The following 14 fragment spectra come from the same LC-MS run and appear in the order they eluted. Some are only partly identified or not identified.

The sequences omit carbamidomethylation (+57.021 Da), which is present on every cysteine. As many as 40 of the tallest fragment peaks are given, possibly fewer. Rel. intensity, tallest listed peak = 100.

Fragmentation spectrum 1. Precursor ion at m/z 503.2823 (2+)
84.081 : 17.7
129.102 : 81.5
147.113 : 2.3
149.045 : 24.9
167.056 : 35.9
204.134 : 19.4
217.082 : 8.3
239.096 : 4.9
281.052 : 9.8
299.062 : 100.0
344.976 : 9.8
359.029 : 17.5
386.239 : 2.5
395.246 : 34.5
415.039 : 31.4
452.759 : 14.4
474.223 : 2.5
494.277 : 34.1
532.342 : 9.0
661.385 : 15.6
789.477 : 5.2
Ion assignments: 147.11 y(1) | 204.13 y(2) | 532.34 y(5) | 661.39 y(6) | 789.48 y(7) | 395.25 y(7)++ | 452.76 y(8)++ | 217.08 b(2) | 474.22 b(4) | 129.10 y(1)-H2O | 386.24 y(7)-H2O++ | 494.28 precursor-H2O++ | 84.08 imm(K-NH3)
Possible sequences:
* TDKESLKGK - 99%

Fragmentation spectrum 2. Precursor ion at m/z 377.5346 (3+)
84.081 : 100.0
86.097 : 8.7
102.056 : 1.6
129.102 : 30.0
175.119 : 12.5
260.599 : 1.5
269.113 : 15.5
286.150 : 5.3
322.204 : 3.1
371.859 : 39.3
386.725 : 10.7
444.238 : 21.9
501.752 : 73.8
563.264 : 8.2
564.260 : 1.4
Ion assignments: 175.12 y(1) | 322.20 y(5)++ | 386.73 y(6)++ | 444.24 y(7)++ | 501.75 y(8)++ | 286.15 y(2)-NH3 | 371.86 precursor-NH3+++ | 84.08 imm(K-NH3) | 86.10 imm(L/I) | 102.06 imm(E)
Possible sequences:
* KDDEALRQR - 99%

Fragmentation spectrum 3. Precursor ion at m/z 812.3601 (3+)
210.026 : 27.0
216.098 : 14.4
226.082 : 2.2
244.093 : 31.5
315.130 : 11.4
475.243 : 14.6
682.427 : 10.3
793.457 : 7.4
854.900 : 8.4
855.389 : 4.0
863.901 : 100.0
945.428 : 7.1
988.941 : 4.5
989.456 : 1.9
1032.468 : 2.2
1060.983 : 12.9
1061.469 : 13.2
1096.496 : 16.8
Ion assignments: 475.24 y(3) | 863.90 y(14)++ | 945.43 y(15)++ | 988.94 y(16)++ | 1032.47 y(17)++ | 1060.98 y(18)++ | 1096.50 y(19)++ | 244.09 b(2) | 315.13 b(3) | 854.90 y(14)-H2O++ | 855.39 y(14)-NH3++ | 226.08 b(2)-H2O | 216.10 a(2)
Possible sequences:
* NEAGSSYPPYNVEKHGDDHYR - 90%

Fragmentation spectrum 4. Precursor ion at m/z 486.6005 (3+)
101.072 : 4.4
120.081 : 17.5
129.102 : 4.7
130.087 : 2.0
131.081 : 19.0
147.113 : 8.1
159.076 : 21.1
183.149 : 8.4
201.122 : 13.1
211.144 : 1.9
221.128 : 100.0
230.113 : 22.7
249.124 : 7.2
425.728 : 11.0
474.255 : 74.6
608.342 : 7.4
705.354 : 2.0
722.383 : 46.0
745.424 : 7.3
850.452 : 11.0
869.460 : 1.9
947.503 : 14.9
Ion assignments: 850.45 y(7) | 425.73 y(7)++ | 947.50 y(8) | 474.26 y(8)++ | 159.08 b(2) | 230.11 b(3) | 608.34 b(7) | 131.08 a(2) | 183.15 PL-CO internal | 211.14 PL internal | 101.07 imm(Q)
Possible sequences:
* SAAAPLPPLAEQHR - 90%

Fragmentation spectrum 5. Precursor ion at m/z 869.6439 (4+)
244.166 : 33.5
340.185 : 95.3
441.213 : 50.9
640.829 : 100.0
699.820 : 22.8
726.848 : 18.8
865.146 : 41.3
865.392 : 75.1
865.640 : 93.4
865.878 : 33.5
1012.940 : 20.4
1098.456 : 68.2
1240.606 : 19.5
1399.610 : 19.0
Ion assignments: 640.83 y(11)++ | 726.85 y(13)++ | 340.19 b(6)++ | 441.21 b(8)++ | 699.82 b(13)++ | 1098.46 b(20)++ | 865.15 precursor-H2O++++ | 865.39 precursor-NH3++++ | 865.64 precursor-NH3++++ 13C
Possible sequences:
* GRRPPDSDVSSEDAEFYDGDHGLKDLESPER - 60%

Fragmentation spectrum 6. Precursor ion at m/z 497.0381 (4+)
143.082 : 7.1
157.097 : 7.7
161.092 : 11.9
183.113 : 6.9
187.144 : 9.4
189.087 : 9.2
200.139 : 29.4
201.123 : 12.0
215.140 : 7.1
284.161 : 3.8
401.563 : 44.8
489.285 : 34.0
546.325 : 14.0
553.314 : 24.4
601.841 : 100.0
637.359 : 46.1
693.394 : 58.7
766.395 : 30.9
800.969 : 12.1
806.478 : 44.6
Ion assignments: 489.29 y(8)++ | 553.31 y(9)++ | 601.84 y(10)++ | 401.56 y(10)+++ | 637.36 y(11)++ | 800.97 y(14)++ | 157.10 b(2) | 183.11 VT-H2O internal | 187.14 TL-CO internal | 201.12 VT internal | 215.14 TL internal
Possible sequences:
* GVEVTLLAPQAELHVRPR - 90%

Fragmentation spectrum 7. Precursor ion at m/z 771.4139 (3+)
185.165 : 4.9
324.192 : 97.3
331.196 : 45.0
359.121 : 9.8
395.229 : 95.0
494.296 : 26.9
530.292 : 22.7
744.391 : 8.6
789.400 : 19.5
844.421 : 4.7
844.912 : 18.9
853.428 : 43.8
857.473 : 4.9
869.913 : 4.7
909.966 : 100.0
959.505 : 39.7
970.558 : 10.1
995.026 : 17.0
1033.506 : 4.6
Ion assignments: 331.20 y(3) | 789.40 y(13)++ | 853.43 y(14)++ | 909.97 y(15)++ | 959.51 y(16)++ | 995.03 y(17)++ | 324.19 b(3) | 395.23 b(4) | 494.30 b(5) | 844.42 y(14)-H2O++ | 844.91 y(14)-NH3++
Possible sequences:
* (pyro)-QVLAVIQIEDEHERQPLPSK - 90%

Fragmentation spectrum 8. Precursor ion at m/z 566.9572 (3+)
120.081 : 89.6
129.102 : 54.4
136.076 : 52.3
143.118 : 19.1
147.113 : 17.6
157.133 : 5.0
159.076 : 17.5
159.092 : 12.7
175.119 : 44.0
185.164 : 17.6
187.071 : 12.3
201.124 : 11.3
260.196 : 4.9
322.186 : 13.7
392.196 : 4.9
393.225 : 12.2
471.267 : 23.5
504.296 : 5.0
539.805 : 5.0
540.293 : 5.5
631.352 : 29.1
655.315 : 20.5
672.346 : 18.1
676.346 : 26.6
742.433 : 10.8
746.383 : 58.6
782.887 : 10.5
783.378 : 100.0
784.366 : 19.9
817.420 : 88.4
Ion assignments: 147.11 y(1) | 260.20 y(2) | 631.35 y(5) | 746.38 y(6) | 817.42 y(7) | 322.19 b(3) | 393.23 b(4) | 540.29 b(5) | 655.32 b(6) | 783.38 b(7) | 392.20 b(7)++ | 129.10 y(1)-H2O | 157.13 a(2) | 159.08 AD-CO internal | 187.07 AD internal | 120.08 imm(F) | 159.09 imm(W)
Possible sequences:
* ALHAFDQVADAWNLK - 99%

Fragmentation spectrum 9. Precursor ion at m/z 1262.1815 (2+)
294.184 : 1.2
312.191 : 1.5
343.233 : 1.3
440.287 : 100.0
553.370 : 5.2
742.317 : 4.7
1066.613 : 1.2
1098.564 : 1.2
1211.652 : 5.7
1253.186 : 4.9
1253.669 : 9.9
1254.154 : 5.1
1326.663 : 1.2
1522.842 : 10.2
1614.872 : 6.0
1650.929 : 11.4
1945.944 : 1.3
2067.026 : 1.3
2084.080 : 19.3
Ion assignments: 343.23 y(3) | 440.29 y(4) | 553.37 y(5) | 1066.61 y(10) | 1522.84 y(14) | 1650.93 y(15) | 1211.65 y(22)++ | 2084.08 b(19) | 742.32 b(7)-H2O | 1326.66 b(12)-H2O | 2067.03 b(19)-NH3 | 1253.19 precursor-H2O++ | 1253.67 precursor-NH3++
Possible sequences:
* TLDEAETIKNTQLAEELALPPVK - 90%

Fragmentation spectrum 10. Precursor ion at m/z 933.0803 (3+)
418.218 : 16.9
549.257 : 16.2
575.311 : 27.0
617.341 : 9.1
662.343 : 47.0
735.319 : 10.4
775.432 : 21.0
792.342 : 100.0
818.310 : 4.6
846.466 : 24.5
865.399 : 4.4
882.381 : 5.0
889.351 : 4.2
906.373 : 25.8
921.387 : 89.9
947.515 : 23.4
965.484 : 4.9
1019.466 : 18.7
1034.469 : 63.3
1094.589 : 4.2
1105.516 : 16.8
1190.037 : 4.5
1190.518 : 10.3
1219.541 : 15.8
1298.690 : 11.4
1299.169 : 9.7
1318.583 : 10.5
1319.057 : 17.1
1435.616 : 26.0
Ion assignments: 418.22 y(3) | 549.26 y(4) | 735.32 y(6) | 792.34 y(7) | 921.39 y(8) | 1034.47 y(9) | 1105.52 y(10) | 1219.54 y(11) | 1435.62 y(13) | 906.37 b(9) | 1019.47 b(10) | 818.31 b(8)-NH3 | 889.35 b(9)-NH3
Possible sequences:
* QGADFGQMAIANSASENALEGGEMGWR - 90%

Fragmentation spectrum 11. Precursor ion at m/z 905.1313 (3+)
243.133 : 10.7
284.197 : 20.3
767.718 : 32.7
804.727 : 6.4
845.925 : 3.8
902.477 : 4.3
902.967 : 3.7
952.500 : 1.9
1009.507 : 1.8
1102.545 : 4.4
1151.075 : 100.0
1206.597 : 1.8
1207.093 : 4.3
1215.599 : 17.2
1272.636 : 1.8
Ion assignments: 1206.60 y(11) | 845.93 y(16)++ | 902.48 y(17)++ | 1009.51 y(19)++ | 1102.55 y(21)++ | 1151.08 y(22)++ | 1215.60 y(23)++ | 284.20 b(3) | 1207.09 y(23)-NH3++ | 243.13 IE internal
Possible sequences:
* GLIEPGEDVLAAADRELKEEAGFGAR - 90%

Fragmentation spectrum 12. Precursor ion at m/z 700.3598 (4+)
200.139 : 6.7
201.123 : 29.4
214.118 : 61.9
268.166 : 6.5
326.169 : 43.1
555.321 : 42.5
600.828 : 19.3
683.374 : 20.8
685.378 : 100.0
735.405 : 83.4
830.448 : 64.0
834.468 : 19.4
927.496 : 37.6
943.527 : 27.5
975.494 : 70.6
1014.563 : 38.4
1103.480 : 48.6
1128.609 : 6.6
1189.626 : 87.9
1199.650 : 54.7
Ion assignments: 555.32 y(5) | 683.37 y(6) | 830.45 y(7) | 943.53 y(8) | 1014.56 y(9) | 1128.61 y(10) | 1199.65 y(11) | 685.38 y(13)++ | 214.12 b(2) | 201.12 y(4)-NH3++ | 326.17 PID internal
Possible sequences:
* VNPIDFENSEGNLGIANALFQHLASK - 90%

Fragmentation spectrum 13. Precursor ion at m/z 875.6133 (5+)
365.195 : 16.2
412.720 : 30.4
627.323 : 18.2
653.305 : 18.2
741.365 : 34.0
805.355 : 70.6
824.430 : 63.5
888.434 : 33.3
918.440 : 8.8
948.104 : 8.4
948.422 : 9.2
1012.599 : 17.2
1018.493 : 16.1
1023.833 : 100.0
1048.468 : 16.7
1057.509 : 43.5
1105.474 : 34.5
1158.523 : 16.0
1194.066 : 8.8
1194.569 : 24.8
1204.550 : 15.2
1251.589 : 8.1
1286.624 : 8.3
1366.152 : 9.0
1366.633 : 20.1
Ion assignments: 824.43 y(7) | 412.72 y(7)++ | 1158.52 y(20)++ | 1194.07 y(21)++ | 1366.15 y(24)++ | 1023.83 y(27)+++ | 1057.51 y(28)+++ | 365.20 b(3) | 627.32 b(5) | 741.37 b(6) | 888.43 b(7) | 1048.47 b(8) | 1105.47 b(9) | 1204.55 b(10) | 653.31 b(11)++ | 1018.49 y(18)-H2O++
Possible sequences:
* VHQYVNFCGVTPLQCALADFMAGHPEHIDELPAFYQAK - 90%

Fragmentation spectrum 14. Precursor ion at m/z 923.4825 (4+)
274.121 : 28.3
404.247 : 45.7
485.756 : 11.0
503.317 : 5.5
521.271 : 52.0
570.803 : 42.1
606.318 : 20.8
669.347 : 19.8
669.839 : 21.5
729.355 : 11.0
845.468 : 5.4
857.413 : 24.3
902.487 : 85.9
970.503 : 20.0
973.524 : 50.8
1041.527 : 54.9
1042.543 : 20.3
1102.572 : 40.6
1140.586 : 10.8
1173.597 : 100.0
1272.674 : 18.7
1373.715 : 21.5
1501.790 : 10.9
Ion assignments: 404.25 y(4) | 503.32 y(5) | 845.47 y(8) | 902.49 y(9) | 973.52 y(10) | 1102.57 y(11) | 1173.60 y(12) | 1272.67 y(13) | 1373.72 y(14) | 1501.79 y(15) | 274.12 b(3) | 729.36 b(8) | 857.41 b(10) | 970.50 b(11) | 1041.53 b(12) | 1140.59 b(13)
Possible sequences:
* MAALEGGVGALAVASGMAAITYAIQTVAEAGDNIVSVAK - 90%

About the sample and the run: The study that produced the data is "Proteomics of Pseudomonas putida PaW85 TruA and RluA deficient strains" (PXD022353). Sample origin: Pseudomonas putida KT2440. enzyme=trypsin. The mass spectrometer was LTQ Orbitrap XL.